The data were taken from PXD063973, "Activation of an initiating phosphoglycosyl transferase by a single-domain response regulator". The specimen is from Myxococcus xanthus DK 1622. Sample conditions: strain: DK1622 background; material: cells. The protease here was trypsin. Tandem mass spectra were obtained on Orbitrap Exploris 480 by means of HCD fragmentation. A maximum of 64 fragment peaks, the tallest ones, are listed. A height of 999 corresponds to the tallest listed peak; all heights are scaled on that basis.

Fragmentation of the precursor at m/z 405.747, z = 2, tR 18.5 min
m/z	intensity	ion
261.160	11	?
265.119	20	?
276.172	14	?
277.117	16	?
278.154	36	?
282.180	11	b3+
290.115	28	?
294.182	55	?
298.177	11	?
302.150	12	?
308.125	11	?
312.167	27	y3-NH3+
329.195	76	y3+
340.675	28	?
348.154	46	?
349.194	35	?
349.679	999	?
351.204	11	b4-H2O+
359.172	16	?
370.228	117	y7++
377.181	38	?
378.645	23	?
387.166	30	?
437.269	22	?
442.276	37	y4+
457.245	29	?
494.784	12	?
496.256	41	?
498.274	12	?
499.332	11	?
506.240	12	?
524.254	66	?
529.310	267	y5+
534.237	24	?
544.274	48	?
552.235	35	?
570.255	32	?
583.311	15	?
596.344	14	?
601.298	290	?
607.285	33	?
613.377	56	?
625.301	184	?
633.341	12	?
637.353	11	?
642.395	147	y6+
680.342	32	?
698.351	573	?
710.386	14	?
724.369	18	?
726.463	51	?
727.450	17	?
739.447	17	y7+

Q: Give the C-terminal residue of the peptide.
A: R (arginine).

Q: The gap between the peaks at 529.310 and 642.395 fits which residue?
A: The gap equals 113.085 and corresponds to leucine or isoleucine (L/I), which has a residue mass of 113.084.

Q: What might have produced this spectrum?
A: APISIPGR [99%]

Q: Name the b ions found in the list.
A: b3.